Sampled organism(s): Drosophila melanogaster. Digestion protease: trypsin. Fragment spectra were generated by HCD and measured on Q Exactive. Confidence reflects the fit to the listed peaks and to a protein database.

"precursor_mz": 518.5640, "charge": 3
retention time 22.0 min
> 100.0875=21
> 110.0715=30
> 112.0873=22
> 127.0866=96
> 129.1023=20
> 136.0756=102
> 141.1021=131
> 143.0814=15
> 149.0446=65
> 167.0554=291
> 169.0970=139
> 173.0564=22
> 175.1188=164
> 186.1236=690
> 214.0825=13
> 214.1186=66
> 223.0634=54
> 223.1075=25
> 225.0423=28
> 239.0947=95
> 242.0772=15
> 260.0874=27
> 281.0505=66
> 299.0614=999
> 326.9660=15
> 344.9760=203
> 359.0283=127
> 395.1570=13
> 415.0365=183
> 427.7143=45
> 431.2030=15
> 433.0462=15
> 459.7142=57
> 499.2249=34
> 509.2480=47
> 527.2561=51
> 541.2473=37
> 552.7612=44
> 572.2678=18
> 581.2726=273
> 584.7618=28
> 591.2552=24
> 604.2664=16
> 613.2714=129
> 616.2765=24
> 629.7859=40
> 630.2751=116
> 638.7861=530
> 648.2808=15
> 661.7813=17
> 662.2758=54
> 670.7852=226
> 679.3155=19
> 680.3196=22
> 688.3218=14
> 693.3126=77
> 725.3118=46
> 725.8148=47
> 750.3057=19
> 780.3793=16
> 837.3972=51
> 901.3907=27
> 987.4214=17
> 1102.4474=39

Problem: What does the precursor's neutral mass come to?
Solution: 1552.670 Da; that is (m/z − 1.00728) times 3.

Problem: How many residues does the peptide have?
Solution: 15 residues.

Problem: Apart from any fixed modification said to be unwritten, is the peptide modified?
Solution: Yes, it bears deamidation on N3 and oxidation on M12.

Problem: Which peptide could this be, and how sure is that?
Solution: NVN(deam)GSYGGGRPM(ox)GDR [good]

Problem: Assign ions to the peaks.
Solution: y1 175.12 | y5 591.26 | y8(2+) 431.20 | y9(2+) 459.71 | y10(2+) 541.25 | y11(2+) 584.76 | y12(2+) 613.27 | y13(2+) 670.79 | b2 214.12 | b8 750.31 | b12(2+) 604.27 | y4-NH3(2+) 239.09 | y5-CH4SO 527.26 | y9-NH3 901.39 | y9-CH4SO(2+) 427.71 | y10-CH4SO(2+) 509.25 | y11-CH4SO(2+) 552.76 | y12-CH4SO(2+) 581.27 | y13-CH4SO(2+) 638.79 | y13-H2O(2+) 661.78 | y13-NH3(2+) 662.28 | a2 186.12 | int N(deam)GS-H2O 242.08 | int N(deam)GS 260.09 | imm R-NH3 112.09 | imm Y 136.08

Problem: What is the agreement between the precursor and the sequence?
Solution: The calculated m/z is 518.5636, so the error is +0.8 ppm.

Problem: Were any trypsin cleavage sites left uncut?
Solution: It has none.

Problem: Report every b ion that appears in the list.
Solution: b2, b8 and b12.